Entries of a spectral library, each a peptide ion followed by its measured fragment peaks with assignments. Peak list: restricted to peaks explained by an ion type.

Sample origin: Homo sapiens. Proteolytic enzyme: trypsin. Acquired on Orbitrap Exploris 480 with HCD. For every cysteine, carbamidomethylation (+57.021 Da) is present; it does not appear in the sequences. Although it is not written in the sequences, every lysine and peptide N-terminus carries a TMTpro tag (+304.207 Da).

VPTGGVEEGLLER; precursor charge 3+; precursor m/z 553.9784
143.118 3 int GL-CO
158.092 3 y1-NH3
171.112 4 int GL
175.119 28 y1
201.123 5 int VE-CO
229.118 3 int VE
231.097 3 int EE-CO
241.082 5 int EE-H2O
243.133 2 int LE
259.092 4 int EE
287.134 5 y2-NH3
304.161 10 y2
305.214 10 whole tag
313.150 3 int PTGG
316.114 2 int EEG
376.287 16 a1
400.219 4 y3-NH3
404.282 100 b1
417.245 16 y3
530.329 5 y4
587.350 44 y5
602.382 6 b3
659.402 7 b4
698.420 3 b5-H2O
716.386 18 y6
787.497 4 a6
815.492 10 b6
827.424 12 y7-H2O
845.434 50 y7
1001.524 3 y9
1058.546 6 y10
Estimated confidence: almost certain

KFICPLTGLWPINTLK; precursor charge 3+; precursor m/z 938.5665
120.080 7 F immonium
159.091 22 W immonium
183.149 26 int PL-CO
211.144 11 int PL
305.214 12 whole tag
325.186 11 int PIN
369.212 4 int PLTG
369.261 5 b1 2+
426.234 7 int PINT
442.795 8 b2 2+
451.319 61 y1
495.318 8 y6 2+
499.337 15 b3 2+
564.402 31 y2
579.352 54 b4 2+
588.357 6 y7 2+
627.878 6 b5 2+
665.450 27 y3
684.420 43 b6 2+
725.939 8 b7-H2O 2+
734.944 31 b7 2+
737.515 15 b1
754.449 30 b8-H2O 2+
761.482 4 y4-H2O
762.466 7 y4-NH3
763.455 100 b8 2+
779.493 51 y4
819.996 50 b9 2+
884.582 13 b2
892.577 15 y5
913.035 5 b10 2+
969.671 5 a3
971.620 6 y6-H2O
972.604 9 y6-NH3
989.629 98 y6
997.666 19 b3
1129.701 6 a4
1157.697 24 b4
1175.708 15 y7
1345.813 4 y9
1367.839 6 b6
1525.903 6 b8
1610.993 4 a9
1638.987 9 b9
Estimated confidence: almost certain

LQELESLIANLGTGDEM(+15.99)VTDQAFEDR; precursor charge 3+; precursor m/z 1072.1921
120.080 7 F immonium
175.118 40 y1
186.087 8 int AN
200.139 8 int NL-CO
228.134 7 int NL
243.133 6 int EL
290.145 25 y2
299.171 12 int IAN
305.214 4 whole tag
418.297 22 b1
419.188 22 y3
546.356 26 b2
566.255 32 y4
637.293 29 y5
647.403 5 a3
675.398 98 b3
747.340 7 y6-H2O
748.324 13 y6-NH3
765.351 57 y6
788.482 55 b4
880.377 34 y7
917.524 57 b5
981.425 59 y8
986.545 100 b6-H2O
1004.556 84 b6
1080.493 26 y9
1089.646 11 a7
1099.630 49 b7-H2O
1117.640 69 b7
1163.531 13 y10-CH4SO
1227.529 11 y10
1230.724 44 b8
1292.573 13 y11-CH4SO
1301.761 25 b9
1356.572 8 y11
1407.597 8 y12-CH4SO
1415.804 13 b10
1464.620 20 y13-CH4SO
1471.600 6 y12
1528.621 13 y13
1528.883 7 b11
1565.668 9 y14-CH4SO
1622.690 31 y15-CH4SO
1629.664 5 y14
1668.677 4 y15-H2O
1686.687 16 y15
Estimated confidence: almost certain

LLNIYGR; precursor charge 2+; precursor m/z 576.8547
112.087 15 R-NH3 immonium
136.075 83 Y immonium
158.092 28 y1-NH3
175.118 80 y1
215.113 20 y2-NH3
232.140 20 y2
305.214 53 whole tag
341.217 20 int LNI
378.176 24 y3-NH3
390.303 15 a1
395.203 15 y3
418.297 53 b1
508.287 10 y4
531.381 31 b2
605.302 19 y5-NH3
622.329 13 y5
645.424 100 b3
718.386 8 y6-NH3
730.516 10 a4
735.413 28 y6
758.508 37 b4
Estimated confidence: almost certain